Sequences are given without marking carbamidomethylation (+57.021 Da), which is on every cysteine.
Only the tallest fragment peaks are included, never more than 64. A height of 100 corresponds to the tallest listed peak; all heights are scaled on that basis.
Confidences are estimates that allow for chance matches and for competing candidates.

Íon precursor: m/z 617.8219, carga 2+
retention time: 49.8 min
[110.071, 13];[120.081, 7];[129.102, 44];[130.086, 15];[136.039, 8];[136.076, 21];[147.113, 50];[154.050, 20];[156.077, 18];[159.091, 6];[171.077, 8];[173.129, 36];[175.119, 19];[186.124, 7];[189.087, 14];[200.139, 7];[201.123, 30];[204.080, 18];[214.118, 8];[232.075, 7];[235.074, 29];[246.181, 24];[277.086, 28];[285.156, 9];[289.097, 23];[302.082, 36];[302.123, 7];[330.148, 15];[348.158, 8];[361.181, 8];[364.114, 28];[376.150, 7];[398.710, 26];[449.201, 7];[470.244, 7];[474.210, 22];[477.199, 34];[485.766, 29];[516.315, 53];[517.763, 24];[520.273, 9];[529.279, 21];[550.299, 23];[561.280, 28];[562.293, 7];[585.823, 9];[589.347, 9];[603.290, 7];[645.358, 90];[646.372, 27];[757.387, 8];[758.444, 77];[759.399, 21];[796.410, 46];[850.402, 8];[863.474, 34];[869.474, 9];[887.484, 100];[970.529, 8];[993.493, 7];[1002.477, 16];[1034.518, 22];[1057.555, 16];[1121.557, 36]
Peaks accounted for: 129.10 is y1-H2O, 130.09 is y1-NH3, 147.11 is y1, 173.13 is a2, 186.12 is NV-CO internal, 201.12 is b2, 214.12 is NV internal, 235.07 is SM(+15.99) internal, 246.18 is y2, 277.09 is M(+15.99)E internal, 330.15 is b3-H2O, 348.16 is b3, 477.20 is b4, 485.77 is y9-CH4SO++, 516.32 is y5, 517.76 is y9++, 529.28 is y10-CH4SO++, 561.28 is y10++, 585.82 is precursor-CH4SO++, 645.36 is y6, 758.44 is y7, 869.47 is y8-H2O, 887.48 is y8, 1034.52 is y9, 1057.56 is y10-CH4SO, 1121.56 is y10
Interpretation: ISM(+15.99)EIEGNVVK, 99%
PTMs: oxidation on M3; Elemental formula: C52H91N13O19S; Calculated mass: 1233.6275 Da; Precursor error: +1.4 ppm; Bonds covered: 8 of 10; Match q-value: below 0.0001; Species: Liquorilactobacillus hordei

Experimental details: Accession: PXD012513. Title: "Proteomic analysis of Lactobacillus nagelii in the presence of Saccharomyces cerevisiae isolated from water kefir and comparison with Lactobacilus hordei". Sample conditions: organism: Liquorilactobacillus hordei; strain: TMW 1.1822; material: whole culture cells; treatment: none (single culture); time: 10 hour; medium: water kefir medium. The sample was digested using trypsin. Fragmentation by HCD; spectra measured on Q Exactive HF.